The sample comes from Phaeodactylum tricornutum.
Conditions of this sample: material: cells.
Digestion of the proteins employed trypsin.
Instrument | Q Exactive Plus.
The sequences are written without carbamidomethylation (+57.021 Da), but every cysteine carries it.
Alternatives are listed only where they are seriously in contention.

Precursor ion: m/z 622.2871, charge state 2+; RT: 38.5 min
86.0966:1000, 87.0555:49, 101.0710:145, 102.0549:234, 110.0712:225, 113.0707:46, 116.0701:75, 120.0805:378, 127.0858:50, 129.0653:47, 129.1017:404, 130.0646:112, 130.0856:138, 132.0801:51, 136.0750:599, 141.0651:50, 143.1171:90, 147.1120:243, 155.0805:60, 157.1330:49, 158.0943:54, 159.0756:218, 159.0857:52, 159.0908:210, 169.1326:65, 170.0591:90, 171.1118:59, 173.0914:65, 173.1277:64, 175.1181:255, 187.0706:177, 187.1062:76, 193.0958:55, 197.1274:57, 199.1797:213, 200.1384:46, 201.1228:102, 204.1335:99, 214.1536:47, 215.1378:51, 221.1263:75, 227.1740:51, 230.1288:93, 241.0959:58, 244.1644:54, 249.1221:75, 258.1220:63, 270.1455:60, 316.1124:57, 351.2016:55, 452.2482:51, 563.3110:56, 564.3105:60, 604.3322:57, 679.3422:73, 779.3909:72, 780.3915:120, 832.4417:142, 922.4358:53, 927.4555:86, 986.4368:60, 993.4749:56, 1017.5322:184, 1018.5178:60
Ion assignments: 147.1120 y1, 986.4368 y8, 258.1220 b2, 129.1017 y1-H2O, 130.0856 y1-NH3, 230.1288 a2, 86.0966 imm L/I, 102.0549 imm E, 136.0750 imm Y, 159.0908 imm W
Putative peptide: WAALM(ox)DTYEK [0.60]
Observed mass: 1242.560 Da